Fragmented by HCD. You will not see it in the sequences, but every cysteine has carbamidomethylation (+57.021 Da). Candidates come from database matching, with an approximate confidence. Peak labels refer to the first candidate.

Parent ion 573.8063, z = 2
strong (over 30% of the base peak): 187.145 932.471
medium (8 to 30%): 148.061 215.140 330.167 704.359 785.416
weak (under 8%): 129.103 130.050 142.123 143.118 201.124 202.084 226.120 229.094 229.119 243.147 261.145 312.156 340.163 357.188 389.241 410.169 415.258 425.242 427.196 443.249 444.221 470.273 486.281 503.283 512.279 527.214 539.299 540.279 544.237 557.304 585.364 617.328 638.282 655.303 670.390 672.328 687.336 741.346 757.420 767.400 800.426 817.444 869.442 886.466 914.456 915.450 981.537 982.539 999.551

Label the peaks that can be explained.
[(148.06, "y1 +E"), (261.15, "y2 +I"), (389.24, "y3 +K"), (503.28, "y4 +N"), (617.33, "y5 +N"), (704.36, "y6 +S"), (817.44, "y7 +L"), (932.47, "y8 +D"), (215.14, "b2 +TI"), (330.17, "b3 +D"), (443.25, "b4 +L"), (886.47, "b8"), (999.55, "b9 +I"), (130.05, "y1-H2O"), (687.34, "y6-NH3"), (914.46, "y8-H2O"), (915.45, "y8-NH3"), (312.16, "b3-H2O"), (425.24, "b4-H2O"), (741.35, "b7-NH3"), (869.44, "b8-NH3"), (981.54, "b9-H2O"), (187.15, "a2"), (415.26, "a4"), (201.12, "LS internal"), (202.08, "SN internal"), (229.09, "NN internal"), (229.12, "ID internal"), (243.15, "NK internal"), (357.19, "NNK internal"), (444.22, "SNNK internal"), (470.27, "NNKI internal")]

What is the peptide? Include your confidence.
TIDLSNNKIE
ID confidence: high, 99%

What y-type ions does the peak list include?
y1, y2, y3, y4, y5, y6, y7 and y8.

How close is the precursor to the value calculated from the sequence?
The expected m/z is 573.8037, making the error +4.6 ppm.